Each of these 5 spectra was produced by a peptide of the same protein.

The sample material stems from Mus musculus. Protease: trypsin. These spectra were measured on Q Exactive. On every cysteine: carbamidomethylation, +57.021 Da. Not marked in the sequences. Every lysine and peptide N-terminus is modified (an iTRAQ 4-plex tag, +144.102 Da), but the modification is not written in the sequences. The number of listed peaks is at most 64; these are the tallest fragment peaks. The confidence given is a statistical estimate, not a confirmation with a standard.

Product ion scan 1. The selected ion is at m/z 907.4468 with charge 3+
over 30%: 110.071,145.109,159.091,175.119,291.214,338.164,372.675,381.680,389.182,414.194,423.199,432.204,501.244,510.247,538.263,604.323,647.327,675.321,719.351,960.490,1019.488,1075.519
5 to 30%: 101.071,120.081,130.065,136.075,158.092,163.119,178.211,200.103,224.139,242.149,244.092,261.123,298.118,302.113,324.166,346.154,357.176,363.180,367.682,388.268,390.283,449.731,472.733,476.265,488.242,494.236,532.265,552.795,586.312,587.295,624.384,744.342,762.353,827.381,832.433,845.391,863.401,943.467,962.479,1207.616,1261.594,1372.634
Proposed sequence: YTEHSTVGLAQQWDQLDQLGMR (high)
Identified fragments:
ion	m/z
y5	604.323
b3	538.263
y1	175.119
b6-H2O²⁺	423.199
b4	675.321
W immonium	159.091
y8	960.490
a4	647.327
y9	1075.519
b8²⁺	510.247
H immonium	110.071
b5²⁺	381.680
b4²⁺	338.164
y6	719.351
b6²⁺	432.204
b8-H2O²⁺	501.244
cleaved tag	145.109
b8	1019.488
b5-H2O²⁺	372.675
int. DQ	244.092
y10	1261.594
y3	363.180
y8-NH3	943.467
y7	832.433
b6-H2O	845.391
y5-NH3	587.295
b5	762.353
Q immonium	101.071
y1-NH3	158.092
y4	476.265
int. DQL	357.176
Y immonium	136.075
b7-H2O²⁺	472.733
b5-H2O	744.342
b6	863.401
y11-NH3	1372.634
int. WD	302.113
int. QL	242.149
int. AQ	200.103
y3-NH3	346.154

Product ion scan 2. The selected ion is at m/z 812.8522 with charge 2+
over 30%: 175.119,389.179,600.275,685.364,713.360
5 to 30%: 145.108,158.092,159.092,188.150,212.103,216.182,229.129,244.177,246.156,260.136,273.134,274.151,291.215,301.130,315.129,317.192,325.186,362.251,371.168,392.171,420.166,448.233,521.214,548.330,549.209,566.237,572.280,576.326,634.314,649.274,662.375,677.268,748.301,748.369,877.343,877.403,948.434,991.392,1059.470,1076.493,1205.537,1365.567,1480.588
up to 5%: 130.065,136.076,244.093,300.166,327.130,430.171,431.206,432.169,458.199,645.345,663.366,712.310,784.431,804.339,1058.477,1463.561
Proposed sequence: DCEQAENWMAAR (high)
Identified fragments:
ion	m/z
y1	175.119
b1	260.136
cleaved tag	145.108
b4	677.268
W immonium	159.092
b3	549.209
y8	948.434
y11	1365.567
b7	991.392
a3	521.214
y3	317.192
b2	420.166
a2	392.171
y5	634.314
y9	1076.493
y2	246.156
y1-NH3	158.092
y4	448.233
b5	748.301
y2-NH3	229.129
y9-NH3	1059.470
b6	877.343
int. NW-CO	273.134
int. NW	301.130
y10	1205.537
a4	649.274
int. AEN	315.129
y7	877.403
prec-NH3²⁺	804.339
int. NWM	432.169
int. EN	244.093
y3-NH3	300.166
int. ENW	430.171
y4-NH3	431.206
y9-H2O	1058.477

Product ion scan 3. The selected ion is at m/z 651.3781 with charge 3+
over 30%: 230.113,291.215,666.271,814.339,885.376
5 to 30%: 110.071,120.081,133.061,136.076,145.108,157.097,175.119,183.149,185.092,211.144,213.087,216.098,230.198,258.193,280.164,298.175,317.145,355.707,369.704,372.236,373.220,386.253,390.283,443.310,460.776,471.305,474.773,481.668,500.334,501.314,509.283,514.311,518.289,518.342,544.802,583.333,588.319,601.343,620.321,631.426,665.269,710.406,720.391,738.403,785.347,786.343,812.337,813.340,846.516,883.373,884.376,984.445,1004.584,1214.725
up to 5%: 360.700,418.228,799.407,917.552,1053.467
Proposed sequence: LQQSHPLSASQIQVK (high)
Identified fragments:
ion	m/z
y1	291.215
H immonium	110.071
y2	390.283
b4	601.343
b5²⁺	369.704
b4-H2O	583.333
b5	738.403
cleaved tag	145.108
b3	514.311
y4	631.426
y3-NH3	501.314
a5	710.406
y8	1004.584
y3	518.342
b5-H2O	720.391
y6	846.516
b1	258.193
b2	386.253
b9-H2O²⁺	544.802
b10-H2O²⁺	588.319
b7²⁺	474.773
y3-H2O	500.334
b8-H2O²⁺	509.283
int. PLS	298.175
int. PLS-H2O	280.164
a1	230.198
y10	1214.725
b8²⁺	518.289
b5-H2O²⁺	360.700
b6²⁺	418.228
y7	917.552

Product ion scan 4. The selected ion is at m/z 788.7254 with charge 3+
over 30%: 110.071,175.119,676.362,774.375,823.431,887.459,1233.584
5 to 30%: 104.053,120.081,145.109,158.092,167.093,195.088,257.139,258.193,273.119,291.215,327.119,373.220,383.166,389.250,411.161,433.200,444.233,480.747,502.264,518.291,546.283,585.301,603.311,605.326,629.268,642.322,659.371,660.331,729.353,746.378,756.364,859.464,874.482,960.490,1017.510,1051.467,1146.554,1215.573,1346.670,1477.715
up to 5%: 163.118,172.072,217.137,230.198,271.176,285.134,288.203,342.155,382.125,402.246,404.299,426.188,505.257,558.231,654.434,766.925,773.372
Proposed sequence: LDETGNLMISEGHFASETIR (high)
Identified fragments:
ion	m/z
b6	774.375
b7	887.459
y7	823.431
H immonium	110.071
y6	676.362
y11	1233.584
y1	175.119
y9	1017.510
b2	373.220
b5	660.331
b3	502.264
cleaved tag	145.109
a6	746.378
y12	1346.670
y5	605.326
y8	960.490
b4	603.311
y3	389.250
int. GH	195.088
y10	1146.554
M immonium	104.053
a7	859.464
int. GH-CO	167.093
b1	258.193
y4	518.291
y8²⁺	480.747
b4-H2O	585.301
y13	1477.715
y1-NH3	158.092
y11-H2O	1215.573
b6-H2O	756.364
int. HF-CO	257.139
b5-H2O	642.322
int. TGN	273.119
F immonium	120.081
int. SEGH	411.161
int. HF	285.134
int. GN	172.072
y2-NH3	271.176
int. GHF	342.155
a1	230.198
y2	288.203

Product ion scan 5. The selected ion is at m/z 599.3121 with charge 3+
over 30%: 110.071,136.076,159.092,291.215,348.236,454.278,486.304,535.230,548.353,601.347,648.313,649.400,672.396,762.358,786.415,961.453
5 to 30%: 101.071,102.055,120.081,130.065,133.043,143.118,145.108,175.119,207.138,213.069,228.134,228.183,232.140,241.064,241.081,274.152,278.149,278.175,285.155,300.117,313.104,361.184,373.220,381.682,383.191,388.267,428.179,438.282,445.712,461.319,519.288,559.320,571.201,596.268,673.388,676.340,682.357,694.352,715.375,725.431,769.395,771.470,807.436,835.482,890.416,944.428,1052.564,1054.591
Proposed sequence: CTELNQAWTSLGK (high)
Identified fragments:
ion	m/z
y1	291.215
W immonium	159.092
y2	348.236
b3	535.230
y5	649.400
b4	648.313
y4	548.353
b5	762.358
b7	961.453
y3	461.319
b6	890.416
y6	835.482
cleaved tag	145.108
E immonium	102.055
Q immonium	101.071
b7-NH3	944.428
C(cam) immonium	133.043

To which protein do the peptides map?
Spectrin alpha chain, non-erythrocytic 1 (Sptan1, P16546).